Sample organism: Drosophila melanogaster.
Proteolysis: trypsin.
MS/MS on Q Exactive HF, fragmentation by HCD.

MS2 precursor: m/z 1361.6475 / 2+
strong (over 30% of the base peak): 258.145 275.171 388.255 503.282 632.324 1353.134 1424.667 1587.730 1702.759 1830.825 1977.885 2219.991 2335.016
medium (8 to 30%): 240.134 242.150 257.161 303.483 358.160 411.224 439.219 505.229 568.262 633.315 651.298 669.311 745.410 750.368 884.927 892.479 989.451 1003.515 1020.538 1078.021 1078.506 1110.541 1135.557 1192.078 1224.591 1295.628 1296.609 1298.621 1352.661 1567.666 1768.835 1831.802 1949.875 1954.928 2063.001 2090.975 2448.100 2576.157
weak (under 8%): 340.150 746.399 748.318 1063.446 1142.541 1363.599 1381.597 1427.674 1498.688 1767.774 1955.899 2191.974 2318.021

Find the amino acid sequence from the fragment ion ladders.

Precursor m/z 1361.6475, charge 2+, neutral mass 2721.280 Da.

With water plus a proton (19.018) as the starting point, the y ladder from the C-terminus reads:
y2 275.171: +256.153 = maybe K + Q; order not shown
y3 388.255: +113.084 = L/I
y4 503.282: +115.027 = D
y5 632.324: +129.042 = E
y6 745.410: +113.086 = L/I
y7 892.479: +147.069 = F
y8 1020.538: +128.059 = Q
y9 1135.557: +115.019 = D
y10 1298.621: +163.064 = Y
y11 1427.674: +129.053 = E
y 1954.928: +527.254 = an unresolved gap
Going from the last y ion to the whole peptide (MH+): 767.36 = an unresolved gap

The b series is read from the N-terminus and starts from a proton (1.007):
b 340.150: +339.143 = an unresolved gap
b 439.219: +99.069 = V
b 568.262: +129.043 = E
b 669.311: +101.049 = T
b 1110.541: +441.230 = an unresolved gap
b 1224.591: +114.050 = N
b 1295.628: +71.037 = A
b 1424.667: +129.039 = E
b 1587.730: +163.063 = Y
b 1702.759: +115.029 = D
b 1830.825: +128.066 = Q
b 1977.885: +147.060 = F
b 2090.975: +113.090 = L/I

b 669.311 plus y 1954.928 differs from the neutral mass plus two protons by 99.06 = V
b 1110.541 plus y 1954.928 differs from the neutral mass plus two protons by 342.17 = maybe R + W; order not shown

Result: [339.143]VETV[342.17]NAEYDQFLEDL[256.153], incomplete where a mass is shown. Each L may be isoleucine.

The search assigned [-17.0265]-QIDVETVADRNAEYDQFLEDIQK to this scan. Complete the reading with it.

Gap 339.143 -> [-17.0265]-QID (339.143)
Gap 342.17 -> ADR (342.165)
Gap 256.153 -> QK (256.154)
Calculated mass 2721.277 Da; observed 2721.280 Da.

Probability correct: 99%
Labelled peaks:
y2	275.171
y3	388.255
y4	503.282
y5	632.324
y6	745.410
y7	892.479
y8	1020.538
y9	1135.557
y10	1298.621
y11	1427.674
y12	1498.688
y14	1768.835
y14(2+)	884.927
y16	1954.928
y18(2+)	1078.021
y19(2+)	1142.541
y20(2+)	1192.078
b3	340.150
b4	439.219
b5	568.262
b6	669.311
b10	1110.541
b11	1224.591
b12	1295.628
b13	1424.667
b14	1587.730
b15	1702.759
b16	1830.825
b17	1977.885
b17(2+)	989.451
b18	2090.975
b19	2219.991
b20	2335.016
b21	2448.100
b22	2576.157
y2-H2O	257.161
y2-NH3	258.145
y8-NH3	1003.515
b6-H2O	651.298
b7-H2O	750.368
b20-NH3	2318.021
a4	411.224
precursor-H2O(2+)	1352.661
precursor-NH3(2+)	1353.134
internal-IQ	242.150
internal-LED	358.160
internal-FLED	505.229